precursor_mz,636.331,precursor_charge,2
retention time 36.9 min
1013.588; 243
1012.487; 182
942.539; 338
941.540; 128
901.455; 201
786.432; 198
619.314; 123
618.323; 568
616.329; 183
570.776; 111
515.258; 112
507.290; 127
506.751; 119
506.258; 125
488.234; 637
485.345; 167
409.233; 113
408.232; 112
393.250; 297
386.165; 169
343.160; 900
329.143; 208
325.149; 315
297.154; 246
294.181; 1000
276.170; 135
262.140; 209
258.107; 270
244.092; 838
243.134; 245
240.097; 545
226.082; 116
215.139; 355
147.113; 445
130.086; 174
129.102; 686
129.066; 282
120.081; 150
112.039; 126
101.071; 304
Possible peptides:
* IEQDGIKPEDK [90%]
Modified residues: none
Share of listed intensity explained: 36%
Observed mass: 1270.647 Da
Order not fixed by the main ion series: I1-E2, G5-I6, P8-E9
Ion assignments:
mz,ion
101.071,imm. Q
129.102,y1-H2O
130.086,y1-NH3
147.113,y1
215.139,a2
243.134,b2
262.140,y2
488.234,y4
506.258,y9-H2O(2+)
506.751,y9-NH3(2+)
515.258,y9(2+)
570.776,y10-H2O(2+)
616.329,y5
786.432,y7
901.455,y8
1012.487,y9-NH3

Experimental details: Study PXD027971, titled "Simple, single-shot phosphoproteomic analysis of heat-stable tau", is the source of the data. Species in the dataset: Macaca mulatta and Rattus norvegicus. Sample conditions: material: dorsolateral prefrontal cortex; time: 25.3 years of age; age group: aged; extract: heat-stable fraction, total lysate (unenriched). Cleavage enzyme: trypsin. These spectra were measured on Q Exactive.